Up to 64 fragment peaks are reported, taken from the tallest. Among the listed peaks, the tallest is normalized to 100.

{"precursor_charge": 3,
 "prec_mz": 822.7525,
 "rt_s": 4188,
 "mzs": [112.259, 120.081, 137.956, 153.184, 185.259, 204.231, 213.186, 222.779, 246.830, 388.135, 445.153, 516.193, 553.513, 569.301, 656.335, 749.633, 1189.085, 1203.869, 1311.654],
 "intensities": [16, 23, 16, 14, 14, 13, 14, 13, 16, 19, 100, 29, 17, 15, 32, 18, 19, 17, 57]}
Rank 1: C[Pyro-carbamidomethyl]PFGALSIVNLPSNLEKETTHR - 35%
Assigned peaks: b4 445.15 | y11 1311.65 | y11++ 656.34 | b5 516.19 | imm F 120.08 | b3 388.14

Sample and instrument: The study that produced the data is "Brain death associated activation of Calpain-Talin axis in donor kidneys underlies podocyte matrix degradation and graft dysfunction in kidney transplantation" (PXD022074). Species of origin: Homo sapiens. The protease used was trypsin. The experiment used Q Exactive HF as its mass spectrometer.